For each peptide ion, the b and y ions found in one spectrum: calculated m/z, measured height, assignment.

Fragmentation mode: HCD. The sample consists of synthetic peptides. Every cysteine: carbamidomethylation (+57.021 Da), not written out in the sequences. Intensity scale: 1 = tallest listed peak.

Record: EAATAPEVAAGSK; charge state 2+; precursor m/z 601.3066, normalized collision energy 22
147.113|0.01 y1
201.087|0.08 b2
234.145|0.01 y2
272.124|0.08 b3
291.166|0.02 y3
362.203|0.02 y4
373.172|0.06 b4
379.706|0.11 y8^2+
415.224|0.04 y9^2+
433.241|0.03 y5
444.209|0.14 b5
465.748|0.03 y10^2+
501.267|0.05 y11^2+
532.309|0.01 y6
536.785|0.01 y12^2+
541.262|0.01 b6
661.352|0.01 y7
670.304|0.01 b7
758.404|1.00 y8
769.373|0.01 b8
829.441|0.23 y9
840.410|0.01 b9
911.447|0.01 b10
930.489|0.15 y10
1001.526|0.09 y11
1072.563|0.01 y12

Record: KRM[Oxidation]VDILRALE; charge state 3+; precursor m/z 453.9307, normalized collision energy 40
148.060|0.46 y1
216.623|0.02 b3^2+
244.645|0.02 y4^2+
261.145|0.06 y2
266.157|0.05 b4^2+
285.203|0.06 b2
323.671|0.22 b5^2+
332.182|0.02 y3
380.213|0.03 b6^2+
432.239|0.04 b3
488.283|0.33 y4
514.805|0.15 b8^2+
531.307|0.06 b4
550.324|0.04 b9^2+
601.367|1.00 y5
606.866|0.02 b10^2+
616.345|0.02 y10^2+
646.334|0.14 b5
714.451|0.50 y6
759.418|0.03 b6
829.478|0.22 y7
928.546|0.03 y8

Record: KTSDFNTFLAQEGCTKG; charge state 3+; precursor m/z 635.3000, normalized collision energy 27
204.134|0.19 y2
230.150|0.14 b2
305.182|0.13 y3
347.164|0.03 b6^2+
390.171|0.18 y7^2+
397.688|0.31 b7^2+
425.690|0.17 y8^2+
432.209|0.07 b4
465.213|0.14 y4
471.222|0.17 b8^2+
482.232|0.10 y9^2+
522.234|0.74 y5
527.764|0.23 b9^2+
555.766|0.04 y10^2+
563.282|0.14 b10^2+
579.277|0.26 b5
606.290|0.02 y11^2+
627.312|0.05 b11^2+
651.277|0.75 y6
691.833|0.08 b12^2+
693.320|0.19 b6
779.335|0.62 y7
794.359|0.75 y14^2+
794.368|0.75 b7
850.372|1.00 y8
941.436|0.79 b8
963.456|0.47 y9
1054.520|0.34 b9
1110.525|0.06 y10
1125.557|0.18 b10
1253.616|0.02 b11

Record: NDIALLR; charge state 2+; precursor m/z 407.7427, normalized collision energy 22
175.119|0.04 y1
230.077|0.43 b2
288.203|0.11 y2
293.208|0.03 y5^2+
343.161|0.22 b3
401.287|0.23 y3
414.198|0.04 b4
472.324|1.00 y4
527.282|0.01 b5
585.408|0.55 y5
700.435|0.11 y6

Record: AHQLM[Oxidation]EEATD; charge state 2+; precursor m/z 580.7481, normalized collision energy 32
134.045|0.24 y1
209.103|0.42 b2
235.092|1.00 y2
306.130|0.07 y3
337.162|0.36 b3
363.666|0.08 b6^2+
428.187|0.29 b7^2+
450.246|0.30 b4
463.705|0.07 b8^2+
597.281|0.42 b5
726.324|0.37 b6
855.367|0.65 b7
926.404|0.61 b8

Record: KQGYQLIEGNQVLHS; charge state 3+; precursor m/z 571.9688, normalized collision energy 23
106.050|0.02 y1
243.109|0.13 y2
292.164|0.02 y5^2+
303.156|0.15 b5^2+
349.185|0.04 y6^2+
356.193|0.14 y3
359.698|0.30 b6^2+
377.696|0.06 y7^2+
416.240|0.25 b7^2+
442.217|0.14 y8^2+
455.261|0.17 y4
477.246|0.03 b4
480.761|0.14 b8^2+
498.759|0.12 y9^2+
509.272|0.05 b9^2+
555.301|0.03 y10^2+
566.293|0.19 b10^2+
583.320|0.08 y5
605.304|0.36 b5
630.323|0.09 b11^2+
679.857|0.03 b12^2+
697.363|0.13 y6
718.388|1.00 b6
754.384|0.54 y7
831.472|0.26 b7
883.427|0.82 y8
960.515|0.07 b8
996.511|0.11 y9
1017.536|0.03 b9
1109.595|0.02 y10

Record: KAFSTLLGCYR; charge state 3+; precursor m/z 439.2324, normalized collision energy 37
175.119|0.26 y1
200.139|0.03 b2
249.610|0.02 y3^2+
334.663|0.01 y5^2+
338.182|0.15 y2
347.208|0.06 b3
434.240|0.02 b4
498.213|0.12 y3
535.287|0.13 b5
555.234|1.00 y4
648.372|0.13 b6
668.318|0.37 y5
781.403|0.02 y6

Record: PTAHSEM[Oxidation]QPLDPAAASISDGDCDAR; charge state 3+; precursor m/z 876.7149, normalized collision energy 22
246.156|0.09 y2
449.690|0.08 b8^2+
498.216|0.11 b9^2+
504.706|0.03 y9^2+
521.214|0.07 y4
548.222|0.04 y10^2+
554.758|0.04 b10^2+
612.272|0.70 b11^2+
693.262|0.22 y6
696.317|0.25 b13^2+
703.304|0.67 y14^2+
731.835|0.48 b14^2+
760.818|0.04 y15^2+
767.354|0.48 b15^2+
808.289|0.27 y7
810.870|0.30 b16^2+
865.886|0.13 y17^2+
867.412|0.26 b17^2+
895.321|1.00 y8
898.372|0.26 b8
910.928|0.12 b18^2+
929.915|0.04 y18^2+
968.441|0.08 b19^2+
1008.405|0.29 y9
1095.437|0.49 y10
1108.509|0.14 b10
1166.474|0.29 y11
1223.536|0.48 b11
1237.511|0.13 y12
1308.548|0.05 y13
1391.626|0.04 b13
1405.601|0.22 y14
1520.628|0.08 y15

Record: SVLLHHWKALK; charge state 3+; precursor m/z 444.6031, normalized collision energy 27
147.113|0.16 y1
187.108|0.20 b2
260.197|0.04 y2
300.192|0.04 b3
331.234|0.04 y3
391.737|0.04 y6^2+
460.267|0.32 y7^2+
516.809|0.23 y8^2+
573.351|1.00 y9^2+
622.885|0.06 y10^2+
645.408|0.04 y5
782.467|0.08 y6

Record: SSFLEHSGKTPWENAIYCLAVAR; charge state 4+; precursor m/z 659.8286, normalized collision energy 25
175.071|0.07 b2
175.119|0.08 y1
208.634|0.03 y4^2+
246.156|0.15 y2
265.176|0.04 y5^2+
322.140|0.02 b3
345.192|0.08 y6^2+
345.224|0.36 y3
416.262|1.00 y4
426.723|0.25 y7^2+
483.266|0.04 y8^2+
529.346|0.63 y5
534.251|0.12 b14^3+
557.930|0.22 b15^3+
564.266|0.02 b5
595.625|0.03 b16^3+
640.327|0.03 y11^2+
649.979|0.05 b17^3+
679.330|0.03 b12^2+
689.376|0.62 y6
701.325|0.02 b6
733.366|0.02 y12^2+
743.852|0.07 b13^2+
800.873|0.14 b14^2+
821.398|0.06 b22^3+
821.414|0.06 y21^3+
832.417|0.04 y14^2+
836.392|0.78 b15^2+
850.425|0.03 y22^3+
852.440|0.64 y7
892.934|0.61 b16^2+
965.524|0.07 y8
974.465|0.27 b17^2+
1054.481|0.14 b18^2+

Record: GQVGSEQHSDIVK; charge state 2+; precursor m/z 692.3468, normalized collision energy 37
147.113|0.32 y1
186.087|1.00 b2
246.181|0.11 y2
285.156|0.06 b3
359.265|0.06 y3
474.292|0.08 y4
550.273|0.07 y10^2+
561.324|0.16 y5
599.807|0.08 y11^2+
698.383|0.15 y6
1025.428|0.13 b10
1099.538|0.27 y10
1138.512|0.06 b11
1198.606|0.19 y11

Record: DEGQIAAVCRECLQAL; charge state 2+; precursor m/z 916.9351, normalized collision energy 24
132.102|0.10 y1
203.139|0.07 y2
245.077|0.35 b2
302.098|0.09 b3
331.198|0.34 y3
430.157|1.00 b4
444.282|0.13 y4
543.241|0.58 b5
604.312|0.14 y5
614.278|0.33 b6
615.283|0.11 b11^2+
685.315|0.34 b7
695.298|0.19 b12^2+
751.840|0.14 b13^2+
784.384|0.34 b8
815.869|0.75 b14^2+
851.388|0.95 b15^2+
889.456|0.20 y7
944.414|0.07 b9
1049.487|0.65 y8
1100.515|0.08 b10
1148.555|0.42 y9
1219.592|0.52 y10
1229.558|0.11 b11
1290.629|0.71 y11
1389.589|0.14 b12
1403.713|0.13 y12
1502.673|0.15 b13